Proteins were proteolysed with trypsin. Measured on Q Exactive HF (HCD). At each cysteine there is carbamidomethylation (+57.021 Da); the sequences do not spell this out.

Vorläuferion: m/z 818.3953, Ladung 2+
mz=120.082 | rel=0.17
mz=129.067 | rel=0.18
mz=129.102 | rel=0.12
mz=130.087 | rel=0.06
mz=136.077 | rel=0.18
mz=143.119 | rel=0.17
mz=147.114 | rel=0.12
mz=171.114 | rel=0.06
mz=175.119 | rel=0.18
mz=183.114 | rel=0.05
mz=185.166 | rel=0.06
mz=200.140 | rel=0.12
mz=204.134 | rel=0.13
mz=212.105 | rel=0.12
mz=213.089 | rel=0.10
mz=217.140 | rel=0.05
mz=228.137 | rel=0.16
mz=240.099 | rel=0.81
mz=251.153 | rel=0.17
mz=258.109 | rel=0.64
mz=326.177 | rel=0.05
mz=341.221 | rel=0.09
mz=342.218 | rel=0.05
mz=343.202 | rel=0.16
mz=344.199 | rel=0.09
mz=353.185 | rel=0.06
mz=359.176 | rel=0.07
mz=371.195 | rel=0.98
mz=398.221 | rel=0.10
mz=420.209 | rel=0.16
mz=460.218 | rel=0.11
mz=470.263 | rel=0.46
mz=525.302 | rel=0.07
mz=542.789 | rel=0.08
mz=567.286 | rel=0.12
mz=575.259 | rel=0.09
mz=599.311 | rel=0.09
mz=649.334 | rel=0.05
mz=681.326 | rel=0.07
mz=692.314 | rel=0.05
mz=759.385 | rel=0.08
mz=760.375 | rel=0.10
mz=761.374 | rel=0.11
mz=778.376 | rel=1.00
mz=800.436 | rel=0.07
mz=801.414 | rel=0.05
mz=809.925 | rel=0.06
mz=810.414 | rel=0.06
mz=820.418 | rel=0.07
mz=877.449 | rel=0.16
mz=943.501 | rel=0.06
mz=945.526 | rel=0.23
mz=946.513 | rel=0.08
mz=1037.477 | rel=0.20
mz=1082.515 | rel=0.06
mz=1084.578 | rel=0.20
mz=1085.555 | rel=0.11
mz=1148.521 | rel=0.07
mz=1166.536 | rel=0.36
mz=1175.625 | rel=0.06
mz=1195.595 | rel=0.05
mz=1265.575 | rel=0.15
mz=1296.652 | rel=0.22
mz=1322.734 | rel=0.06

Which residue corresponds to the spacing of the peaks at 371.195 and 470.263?
The gap amounts to 99.068; the matching residue is valine (V) at residue mass 99.068.

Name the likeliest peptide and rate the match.
  [Acetyl]-SQLVECVPNFSEGK: 99%

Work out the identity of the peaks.
Imm-F at 120.082, y1-H2O at 129.102, y1-NH3 at 130.087, y1 at 147.114, y2 at 204.134, internal PN at 212.105, b2-H2O at 240.099, b2 at 258.109, internal QLV at 341.221, a3 at 343.202, b3-H2O at 353.185, internal PNF at 359.176, b3 at 371.195, y4 at 420.209, b4 at 470.263, y5 at 567.286, y10-NH3++ at 575.259, b5 at 599.311, y6 at 681.326, y7-H2O at 760.375, y7 at 778.376, y8 at 877.449, y9 at 1037.477, y10-H2O at 1148.521, y10 at 1166.536, y11 at 1265.575

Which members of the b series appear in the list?
b2, b3, b4 and b5.

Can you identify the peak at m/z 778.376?
That peak, m/z 778.376, is y7: the last 7 residues (PNFSEGK), charge 1+.

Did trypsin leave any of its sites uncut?
No.